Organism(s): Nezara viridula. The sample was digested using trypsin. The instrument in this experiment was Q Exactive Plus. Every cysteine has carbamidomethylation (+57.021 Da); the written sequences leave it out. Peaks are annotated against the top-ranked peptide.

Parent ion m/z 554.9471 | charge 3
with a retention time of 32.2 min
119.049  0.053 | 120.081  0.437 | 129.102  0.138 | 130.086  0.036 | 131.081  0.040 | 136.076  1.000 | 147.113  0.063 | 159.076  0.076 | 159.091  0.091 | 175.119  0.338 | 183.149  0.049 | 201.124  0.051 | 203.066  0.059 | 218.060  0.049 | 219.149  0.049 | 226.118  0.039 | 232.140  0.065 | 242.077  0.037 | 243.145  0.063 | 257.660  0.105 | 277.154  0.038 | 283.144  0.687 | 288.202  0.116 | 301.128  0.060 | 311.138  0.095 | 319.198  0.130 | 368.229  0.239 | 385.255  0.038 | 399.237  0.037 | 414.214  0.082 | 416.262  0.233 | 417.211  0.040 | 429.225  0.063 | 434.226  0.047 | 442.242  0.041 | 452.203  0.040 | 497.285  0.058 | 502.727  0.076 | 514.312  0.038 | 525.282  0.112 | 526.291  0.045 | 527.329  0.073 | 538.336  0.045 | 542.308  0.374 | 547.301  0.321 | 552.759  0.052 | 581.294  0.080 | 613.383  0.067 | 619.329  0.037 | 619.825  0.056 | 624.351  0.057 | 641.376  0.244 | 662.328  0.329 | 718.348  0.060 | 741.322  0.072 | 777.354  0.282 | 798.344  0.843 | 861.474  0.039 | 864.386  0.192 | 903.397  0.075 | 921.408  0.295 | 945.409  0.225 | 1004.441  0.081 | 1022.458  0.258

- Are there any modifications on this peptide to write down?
  None to report.

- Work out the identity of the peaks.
  * 175.119 = y1
* 288.202 = y2
* 416.262 = y3
* 547.301 = y4
* 662.328 = y5
* 777.354 = y6
* 864.386 = y7
* 921.408 = y8
* 1022.458 = y9
* 243.145 = b2
* 429.225 = b3
* 542.308 = b4
* 641.376 = b5
* 399.237 = y3-NH3
* 903.397 = y8-H2O
* 452.203 = y8-H2O++
* 1004.441 = y9-H2O
* 502.727 = y9-H2O++
* 226.118 = b2-NH3
* 525.282 = b4-NH3
* 624.351 = b5-NH3
* 514.312 = a4
* 613.383 = a5
* 131.081 = internal TG-CO
* 159.076 = internal TG
* 201.124 = internal VT
* 203.066 = internal SD
* 301.128 = internal NW
* 414.214 = internal NWI
* 159.091 = immonium W

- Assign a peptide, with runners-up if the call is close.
  KNWIVTGSDDMQIR
Conf.: 99%
Runners-up: none found

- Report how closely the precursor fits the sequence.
  The calculated m/z comes out at 554.9471, for an error of 0.0 ppm.

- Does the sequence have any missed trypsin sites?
  Cleavage was missed after K1, for a total of 1.

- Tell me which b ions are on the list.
  b2, b3, b4 and b5.